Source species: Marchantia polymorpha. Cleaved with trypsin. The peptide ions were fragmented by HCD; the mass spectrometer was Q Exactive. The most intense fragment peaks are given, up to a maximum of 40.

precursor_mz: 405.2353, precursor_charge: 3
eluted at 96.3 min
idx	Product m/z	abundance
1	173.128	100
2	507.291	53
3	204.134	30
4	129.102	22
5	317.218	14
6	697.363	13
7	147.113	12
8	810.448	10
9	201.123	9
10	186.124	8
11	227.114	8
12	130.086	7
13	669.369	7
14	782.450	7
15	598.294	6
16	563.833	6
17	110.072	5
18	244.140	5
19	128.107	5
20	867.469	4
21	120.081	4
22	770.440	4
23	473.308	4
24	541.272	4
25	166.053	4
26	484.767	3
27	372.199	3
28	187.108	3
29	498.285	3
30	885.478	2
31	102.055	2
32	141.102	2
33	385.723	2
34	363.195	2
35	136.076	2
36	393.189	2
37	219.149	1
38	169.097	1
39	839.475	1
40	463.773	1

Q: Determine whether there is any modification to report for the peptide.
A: Nope.

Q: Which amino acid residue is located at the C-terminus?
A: Lysine, symbol K.

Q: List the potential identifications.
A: SLSRPAEGVLGK
Confidence in the match: secure

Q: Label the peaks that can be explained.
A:
102.06  immonium E
129.10  y1-H2O
130.09  y1-NH3
141.10  int(PA-CO)
147.11  y1
169.10  int(PA)
173.13  a2
186.12  y2-H2O
187.11  y2-NH3
201.12  b2
204.13  y2
244.14  int(SR)
317.22  y3
385.72  y8 2+
463.77  y9 2+
473.31  y5
498.29  y10-H2O 2+
507.29  y10 2+
563.83  y11 2+
770.44  y8

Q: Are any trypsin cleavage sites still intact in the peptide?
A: No missed cleavages.

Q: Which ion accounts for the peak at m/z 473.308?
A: m/z 473.308 is identified as y5, representing the last 5 residues (GVLGK), charge 1+.

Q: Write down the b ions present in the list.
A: b2.